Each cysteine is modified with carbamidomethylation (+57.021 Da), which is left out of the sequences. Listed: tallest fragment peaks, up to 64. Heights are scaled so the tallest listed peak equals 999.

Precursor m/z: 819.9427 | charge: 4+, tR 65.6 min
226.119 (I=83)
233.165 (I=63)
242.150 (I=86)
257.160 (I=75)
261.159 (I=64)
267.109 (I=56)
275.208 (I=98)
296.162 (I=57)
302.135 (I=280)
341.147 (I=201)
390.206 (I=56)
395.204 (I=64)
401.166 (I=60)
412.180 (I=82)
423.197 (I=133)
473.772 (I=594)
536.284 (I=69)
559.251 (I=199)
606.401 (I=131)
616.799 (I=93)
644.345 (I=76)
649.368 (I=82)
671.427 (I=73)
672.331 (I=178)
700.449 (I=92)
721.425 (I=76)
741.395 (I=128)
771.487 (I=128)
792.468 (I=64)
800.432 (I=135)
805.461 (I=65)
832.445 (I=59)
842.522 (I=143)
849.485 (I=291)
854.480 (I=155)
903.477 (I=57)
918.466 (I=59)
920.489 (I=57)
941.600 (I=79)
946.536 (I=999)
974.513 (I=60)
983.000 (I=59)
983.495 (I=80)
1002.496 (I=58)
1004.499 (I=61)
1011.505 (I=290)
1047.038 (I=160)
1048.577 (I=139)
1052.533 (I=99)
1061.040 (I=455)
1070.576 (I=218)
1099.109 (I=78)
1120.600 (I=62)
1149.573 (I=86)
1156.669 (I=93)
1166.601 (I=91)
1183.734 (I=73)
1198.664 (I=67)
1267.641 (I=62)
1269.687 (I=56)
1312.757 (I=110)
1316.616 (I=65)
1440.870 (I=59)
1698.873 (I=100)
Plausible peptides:
1. KPIESWLTDMDGVLIHEGVPIPGADAFIKK [probable]
Precursor mass error: +4.7 ppm; Bonds covered: 14 of 29; Taxon: Streptomyces peucetius; Measured neutral mass: 3275.742 Da; Order not shown by the fragments: K1-W6, T8-D11, G12-I15, P20-I21, A26-I28
Peak annotations:
226.119 (I=83) <int PGA>
233.165 (I=63) <int FI-CO>
242.150 (I=86) <?>
257.160 (I=75) <?>
261.159 (I=64) <int FI>
267.109 (I=56) <int HE>
275.208 (I=98) <y2+>
296.162 (I=57) <?>
302.135 (I=280) <?>
341.147 (I=201) <int PGAD>
390.206 (I=56) <?>
395.204 (I=64) <?>
401.166 (I=60) <?>
412.180 (I=82) <int PGADA>
423.197 (I=133) <int HEGV>
473.772 (I=594) <y9++>
536.284 (I=69) <?>
559.251 (I=199) <int PGADAF>
606.401 (I=131) <y5+>
616.799 (I=93) <?>
644.345 (I=76) <?>
649.368 (I=82) <?>
671.427 (I=73) <?>
672.331 (I=178) <?>
700.449 (I=92) <?>
721.425 (I=76) <y6+>
741.395 (I=128) <b6+>
771.487 (I=128) <?>
792.468 (I=64) <y7+>
800.432 (I=135) <?>
805.461 (I=65) <?>
832.445 (I=59) <y8-NH3+>
842.522 (I=143) <?>
849.485 (I=291) <y8+>
854.480 (I=155) <b7+>
903.477 (I=57) <?>
918.466 (I=59) <b16++>
920.489 (I=57) <?>
941.600 (I=79) <?>
946.536 (I=999) <y9+>
974.513 (I=60) <?>
983.000 (I=59) <b17++>
983.495 (I=80) <b17++ isotope>
1002.496 (I=58) <b18-H2O++>
1004.499 (I=61) <?>
1011.505 (I=290) <b18++>
1047.038 (I=160) <?>
1048.577 (I=139) <?>
1052.533 (I=99) <b9-H2O+>
1061.040 (I=455) <b19++>
1070.576 (I=218) <?>
1099.109 (I=78) <?>
1120.600 (I=62) <?>
1149.573 (I=86) <?>
1156.669 (I=93) <y11+>
1166.601 (I=91) <?>
1183.734 (I=73) <?>
1198.664 (I=67) <?>
1267.641 (I=62) <?>
1269.687 (I=56) <?>
1312.757 (I=110) <y13+>
1316.616 (I=65) <b11+>
1440.870 (I=59) <?>
1698.873 (I=100) <b15+>

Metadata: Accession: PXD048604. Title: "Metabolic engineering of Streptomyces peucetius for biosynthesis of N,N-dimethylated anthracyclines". Sample: Streptomyces peucetius subsp. caesius. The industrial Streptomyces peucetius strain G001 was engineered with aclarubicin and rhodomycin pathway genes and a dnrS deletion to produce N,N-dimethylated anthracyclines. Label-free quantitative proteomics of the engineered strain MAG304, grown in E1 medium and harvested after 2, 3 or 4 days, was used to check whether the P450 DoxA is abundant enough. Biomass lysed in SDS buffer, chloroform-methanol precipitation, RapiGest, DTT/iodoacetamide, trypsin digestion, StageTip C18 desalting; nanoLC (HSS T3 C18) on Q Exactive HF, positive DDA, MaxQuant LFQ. Proteins were cut into peptides with trypsin. The mass spectrometer used was Q Exactive HF, with HCD as the fragmentation method.